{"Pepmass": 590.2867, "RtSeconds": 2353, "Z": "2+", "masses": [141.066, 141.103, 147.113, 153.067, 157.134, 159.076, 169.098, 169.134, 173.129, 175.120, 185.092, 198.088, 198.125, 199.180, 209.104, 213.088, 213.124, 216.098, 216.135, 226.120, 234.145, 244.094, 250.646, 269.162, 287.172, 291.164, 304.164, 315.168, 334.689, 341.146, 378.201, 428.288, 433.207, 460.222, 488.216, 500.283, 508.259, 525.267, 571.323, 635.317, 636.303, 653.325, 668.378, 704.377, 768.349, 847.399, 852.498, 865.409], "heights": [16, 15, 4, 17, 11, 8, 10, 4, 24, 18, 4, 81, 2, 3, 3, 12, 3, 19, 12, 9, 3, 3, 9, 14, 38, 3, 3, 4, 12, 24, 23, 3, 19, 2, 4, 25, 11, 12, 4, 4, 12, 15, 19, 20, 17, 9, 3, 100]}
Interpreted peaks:
147.113	y1+ +K
234.145	y2+ +S
291.164	y3+ +G
378.201	y4+ +S
525.267	y5+ +F
653.325	y6+ +Q
768.349	y7+ +D
865.409	y8+ +P
433.207	y8++
159.076	b2+ +AS
216.098	b3+ +G
315.168	b4+ +V
216.135	y2-H2O+
635.317	y6-H2O+
636.303	y6-NH3+
847.399	y8-H2O+
141.066	b2-H2O+
198.088	b3-H2O+
287.172	a4+
185.092	internal PD-CO
213.088	internal PD
244.094	internal DQ
341.146	internal PDQ
488.216	internal PDQF
Peptide: ASGVPDQFSGSK
Confidence: very strong, 99%
Next best: none close
Backbone bonds with an ion: 10 of 11
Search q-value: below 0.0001
Order not fixed by the main ion series: A1-S2

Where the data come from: Biological source: Equus caballus. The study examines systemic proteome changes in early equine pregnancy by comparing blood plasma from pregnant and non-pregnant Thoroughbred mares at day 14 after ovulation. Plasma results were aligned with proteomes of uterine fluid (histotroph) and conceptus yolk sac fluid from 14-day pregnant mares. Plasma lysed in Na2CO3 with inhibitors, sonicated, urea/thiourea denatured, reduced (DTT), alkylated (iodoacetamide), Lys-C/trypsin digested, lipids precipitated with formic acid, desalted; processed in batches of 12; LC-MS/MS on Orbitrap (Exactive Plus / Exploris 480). Proteolysis was carried out with trypsin. The experiment used HCD for fragmentation.